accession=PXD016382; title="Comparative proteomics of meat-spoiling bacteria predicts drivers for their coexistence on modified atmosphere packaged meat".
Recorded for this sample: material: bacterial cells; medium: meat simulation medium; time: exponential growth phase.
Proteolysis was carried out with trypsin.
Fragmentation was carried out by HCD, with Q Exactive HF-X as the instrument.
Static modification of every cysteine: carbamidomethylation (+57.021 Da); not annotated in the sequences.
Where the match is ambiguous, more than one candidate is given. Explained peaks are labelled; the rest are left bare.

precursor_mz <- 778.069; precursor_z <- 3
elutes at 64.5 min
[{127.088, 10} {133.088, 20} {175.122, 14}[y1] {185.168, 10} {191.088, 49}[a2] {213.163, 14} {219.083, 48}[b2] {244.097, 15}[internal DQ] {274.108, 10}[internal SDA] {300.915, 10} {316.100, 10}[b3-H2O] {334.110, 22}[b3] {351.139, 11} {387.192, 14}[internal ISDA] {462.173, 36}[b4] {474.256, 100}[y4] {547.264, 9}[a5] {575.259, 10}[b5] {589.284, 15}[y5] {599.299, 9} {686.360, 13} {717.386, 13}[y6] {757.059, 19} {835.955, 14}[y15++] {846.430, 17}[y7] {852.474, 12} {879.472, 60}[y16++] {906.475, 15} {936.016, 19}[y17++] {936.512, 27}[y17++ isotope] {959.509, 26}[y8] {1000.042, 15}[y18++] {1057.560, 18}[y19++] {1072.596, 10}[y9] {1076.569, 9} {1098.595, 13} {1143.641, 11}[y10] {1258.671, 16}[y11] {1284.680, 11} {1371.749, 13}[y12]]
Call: M[Oxidation]ADQISDAILDAILEKDPMAR
Match probability: 99%
Modifications: oxidation on M1
Theoretical neutral mass: 2331.1450 Da
Backbone bonds with an ion: 15 of 20
Source protein: S-adenosylmethionine synthase (metK, A0A1D2LKG8)
Protein positions: 21-41
Taxon: Brochothrix thermosphacta
Precursor neutral mass: 2331.185 Da
Stretches of unproven order: M1-A2, D7-I9, P18-A20